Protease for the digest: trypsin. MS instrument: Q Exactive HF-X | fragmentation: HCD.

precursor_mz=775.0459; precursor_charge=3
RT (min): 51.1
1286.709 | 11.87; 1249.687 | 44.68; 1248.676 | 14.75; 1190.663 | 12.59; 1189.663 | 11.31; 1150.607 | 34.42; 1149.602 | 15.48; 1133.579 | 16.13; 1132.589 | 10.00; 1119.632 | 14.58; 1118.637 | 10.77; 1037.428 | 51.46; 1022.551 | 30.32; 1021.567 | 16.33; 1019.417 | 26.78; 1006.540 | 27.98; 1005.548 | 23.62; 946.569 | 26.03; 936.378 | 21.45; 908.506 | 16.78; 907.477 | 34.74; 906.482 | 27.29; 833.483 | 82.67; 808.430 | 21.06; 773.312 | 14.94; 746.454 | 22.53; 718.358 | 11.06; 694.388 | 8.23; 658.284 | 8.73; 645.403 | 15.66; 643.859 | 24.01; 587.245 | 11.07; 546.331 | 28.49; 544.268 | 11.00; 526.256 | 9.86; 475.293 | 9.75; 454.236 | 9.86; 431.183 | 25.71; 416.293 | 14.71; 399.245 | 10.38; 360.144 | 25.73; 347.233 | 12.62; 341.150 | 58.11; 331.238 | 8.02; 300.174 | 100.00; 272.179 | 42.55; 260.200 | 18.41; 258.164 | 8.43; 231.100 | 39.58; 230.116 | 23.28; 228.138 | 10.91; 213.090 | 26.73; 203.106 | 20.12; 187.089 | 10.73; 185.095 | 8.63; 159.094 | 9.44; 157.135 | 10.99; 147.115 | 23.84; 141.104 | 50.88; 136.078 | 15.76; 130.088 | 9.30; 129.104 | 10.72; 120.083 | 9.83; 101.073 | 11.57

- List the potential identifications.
  FGNHMADYTPDQLSTVAQSIK
Match probability: 0.90

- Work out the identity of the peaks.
  y(1) 147.12 | y(2) 260.20 | y(3) 347.23 | y(4) 475.29 | y(5) 546.33 | y(6) 645.40 | y(7) 746.45 | y(8) 833.48 | y(9) 946.57 | y(11) 1189.66 | y(12) 1286.71 | y(12)^2 643.86 | y(13)^2 694.39 | b(5) 587.25 | b(6) 658.28 | b(7) 773.31 | b(8) 936.38 | b(9) 1037.43 | y(1)-18 129.10 | y(1)-17 130.09 | b(2)-18 187.09 | b(9)-18 1019.42 | int PDQ 341.15 | int PDQL 454.24 | imm(Q) 101.07 | imm(F) 120.08 | imm(Y) 136.08 | y(11)+i 1190.66
Probable co-eluting peptide: TEEALVNQDAFALK [z=2] - b(2) 231.10 | y(3) 331.24 | b(3) 360.14 | b(4) 431.18 | b(5) 544.27 | y(8) 906.48 | y(9) 1005.55 | y(10) 1118.64